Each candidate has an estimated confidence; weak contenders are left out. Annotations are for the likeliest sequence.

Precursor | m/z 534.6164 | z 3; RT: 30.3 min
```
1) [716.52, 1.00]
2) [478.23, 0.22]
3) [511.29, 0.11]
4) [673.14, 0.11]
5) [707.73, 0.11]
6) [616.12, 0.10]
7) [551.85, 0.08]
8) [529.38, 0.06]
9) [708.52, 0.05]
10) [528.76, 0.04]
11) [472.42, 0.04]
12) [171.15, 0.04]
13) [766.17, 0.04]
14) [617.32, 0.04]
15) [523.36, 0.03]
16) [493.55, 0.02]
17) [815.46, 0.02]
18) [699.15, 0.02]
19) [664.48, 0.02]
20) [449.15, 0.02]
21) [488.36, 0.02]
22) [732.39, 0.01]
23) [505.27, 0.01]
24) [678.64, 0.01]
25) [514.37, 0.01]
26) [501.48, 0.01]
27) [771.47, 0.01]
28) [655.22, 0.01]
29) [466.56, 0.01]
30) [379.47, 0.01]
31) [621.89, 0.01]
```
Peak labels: 551.85 y9++; 616.12 y10++; 673.14 y11++; 716.52 y12++; 478.23 y12+++; 766.17 y13++; 511.29 y13+++; 171.15 b2; 493.55 b9++; 707.73 y12-H2O++ or y12-NH3++; 528.76 prec-H2O+++
Putative peptide: AVSNKTRIDEANQR (confidence 99%)
Mods: none; Elemental formula: C64H112N24O24; Share of listed intensity explained: 81%; Bond coverage: 6 of 13; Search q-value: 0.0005; Protein: Multifunctional fusion protein (SNAP25, A0A6J0UT97); Species: Pogona vitticeps; Observed mass: 1600.827 Da; Order not shown by the fragments: T6-D9, E10-R14

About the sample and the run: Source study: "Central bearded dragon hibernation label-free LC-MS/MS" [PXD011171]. The sample material stems from Pogona vitticeps. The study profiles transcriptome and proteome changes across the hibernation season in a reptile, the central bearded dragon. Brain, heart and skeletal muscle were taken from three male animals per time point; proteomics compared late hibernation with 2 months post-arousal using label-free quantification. Proteolytic enzyme: trypsin. Acquisition was done on Orbitrap Fusion Lumos. MS2 resolution: low (0.5 m/z tolerance).